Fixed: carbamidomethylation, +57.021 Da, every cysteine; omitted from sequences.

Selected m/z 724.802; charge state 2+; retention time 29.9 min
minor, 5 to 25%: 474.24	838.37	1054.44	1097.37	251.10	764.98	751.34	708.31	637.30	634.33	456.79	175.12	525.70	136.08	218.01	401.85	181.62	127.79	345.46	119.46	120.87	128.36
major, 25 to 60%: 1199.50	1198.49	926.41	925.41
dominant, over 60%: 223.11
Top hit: SYGSESSNYNQGR - 99%
Modifications: none; Explained intensity: 63%; Order taken from the database: S1-Y2, G3-S4, N10-G12
Annotated peaks:
175.12 → y1
474.24 → y4
637.30 → y5
751.34 → y6
838.37 → y7
925.41 → y8
1054.44 → y9
1198.49 → y11
251.10 → b2
223.11 → a2
136.08 → Y immonium
1199.50 → y11 isotope

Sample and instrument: Species of origin: Drosophila melanogaster. Sample conditions: strain: w1118; material: sperm from seminal vesicles; time: 7 days old; medium: cornmeal medium. The digest was prepared with trypsin. The measurements were made on Q Exactive.